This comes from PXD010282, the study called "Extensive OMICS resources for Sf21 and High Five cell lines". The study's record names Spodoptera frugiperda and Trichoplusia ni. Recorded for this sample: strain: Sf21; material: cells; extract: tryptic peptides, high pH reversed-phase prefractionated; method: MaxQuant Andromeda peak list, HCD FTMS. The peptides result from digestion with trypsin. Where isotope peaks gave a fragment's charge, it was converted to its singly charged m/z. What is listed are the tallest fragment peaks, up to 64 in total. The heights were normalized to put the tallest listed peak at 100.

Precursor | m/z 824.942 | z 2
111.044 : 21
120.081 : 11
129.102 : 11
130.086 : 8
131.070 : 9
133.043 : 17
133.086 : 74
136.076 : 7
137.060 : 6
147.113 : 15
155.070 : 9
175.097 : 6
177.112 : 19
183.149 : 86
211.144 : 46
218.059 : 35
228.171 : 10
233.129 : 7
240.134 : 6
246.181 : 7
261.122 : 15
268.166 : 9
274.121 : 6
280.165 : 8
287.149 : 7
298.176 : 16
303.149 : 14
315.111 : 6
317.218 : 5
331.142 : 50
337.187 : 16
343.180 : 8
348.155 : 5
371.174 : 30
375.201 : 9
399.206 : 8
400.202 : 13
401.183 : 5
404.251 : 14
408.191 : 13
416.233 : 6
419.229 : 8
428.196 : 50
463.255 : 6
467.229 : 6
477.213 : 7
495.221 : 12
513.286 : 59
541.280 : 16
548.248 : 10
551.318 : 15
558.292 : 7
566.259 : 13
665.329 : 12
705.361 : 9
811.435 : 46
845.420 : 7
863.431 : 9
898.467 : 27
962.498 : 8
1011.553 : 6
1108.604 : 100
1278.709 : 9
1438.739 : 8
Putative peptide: PLC(+57.02)GLPLSPYFSAVK
Match confidence: 99%
PTMs: carbamidomethylation on C3; Monoisotopic mass: 1647.8695 Da; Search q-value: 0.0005; Residues whose order the peaks leave open: P1-L2, P9-Y10
Interpreted peaks:
1108.604 y10
183.149 a2
513.286 a5
331.142 LC(+57.02)G internal
428.196 b4
211.144 b2
811.435 y7
218.059 C(+57.02)G internal
371.174 b3
898.467 y8
133.043 imm C(cam)
298.176 PLS internal
541.280 b5
551.318 y5
261.122 PY internal
147.113 y1
404.251 y4
408.191 PYF internal
400.202 a4
566.259 PYFSA internal
665.329 PYFSAV internal
495.221 SPYF internal
129.102 y1-H2O
120.081 imm F
228.171 y2-H2O
268.166 GLP internal
705.361 PLSPYF internal
1278.709 y12
280.165 PLS-H2O internal
343.180 a3
1438.739 y13
130.086 y1-NH3
246.181 y2
136.076 imm Y
233.129 PY-CO internal
558.292 PLSPY internal
274.121 LC(+57.02) internal
1011.553 y9
317.218 y3
348.155 SPY internal